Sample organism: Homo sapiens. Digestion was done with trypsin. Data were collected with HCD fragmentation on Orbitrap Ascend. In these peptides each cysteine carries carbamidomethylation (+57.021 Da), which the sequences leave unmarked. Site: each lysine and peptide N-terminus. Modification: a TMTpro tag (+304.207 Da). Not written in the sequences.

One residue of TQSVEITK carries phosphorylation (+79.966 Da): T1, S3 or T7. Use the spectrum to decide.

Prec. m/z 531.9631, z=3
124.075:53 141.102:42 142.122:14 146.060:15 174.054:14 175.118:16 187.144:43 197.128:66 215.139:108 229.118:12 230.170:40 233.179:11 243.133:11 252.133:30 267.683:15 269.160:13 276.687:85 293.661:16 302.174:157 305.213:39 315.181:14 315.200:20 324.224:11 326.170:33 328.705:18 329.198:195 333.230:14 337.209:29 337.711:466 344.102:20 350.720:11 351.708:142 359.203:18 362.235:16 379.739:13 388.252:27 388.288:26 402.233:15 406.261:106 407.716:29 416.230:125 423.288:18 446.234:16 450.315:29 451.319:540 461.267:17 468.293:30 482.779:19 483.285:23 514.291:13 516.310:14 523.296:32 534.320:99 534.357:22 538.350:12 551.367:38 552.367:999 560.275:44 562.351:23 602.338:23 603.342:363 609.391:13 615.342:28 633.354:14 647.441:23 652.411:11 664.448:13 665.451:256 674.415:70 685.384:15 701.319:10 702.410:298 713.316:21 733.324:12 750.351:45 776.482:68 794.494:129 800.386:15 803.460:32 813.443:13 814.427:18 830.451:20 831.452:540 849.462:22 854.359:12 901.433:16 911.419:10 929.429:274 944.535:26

Fits S3, not T1: b1 at 406.261 and b2 at 534.320. The ion evidence from y2 at 552.367, y3 at 665.451 and b5 at 929.429 matches a modified S3 and not a modification on T7. The site is S3, and the peptide is written TQS[Phospho]VEITK.

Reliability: 99%
Fragment matches: 552.367 (y2); 451.319 (y1); 831.452 (b5-H3PO4); 603.342 (b3-H3PO4); 702.410 (b4-H3PO4); 929.429 (b5); 665.451 (y3); 794.494 (y4); 215.139 (internal IT); 406.261 (b1); 534.320 (b2); 276.687 (y2(2+)); 776.482 (y4-H2O); 197.128 (internal IT-H2O); 187.144 (internal IT-CO); 305.213 (cleaved tag); 944.535 (b6-H3PO4); 647.441 (y3-H2O); 534.357 (y2-H2O); 901.433 (a5); 800.386 (b4); 267.683 (y2-H2O(2+)); 516.310 (b2-H2O); 333.230 (y3(2+)); 229.118 (internal VE); 243.133 (internal EI); 324.224 (y3-H2O(2+)); 701.319 (b3); 911.419 (b5-H2O)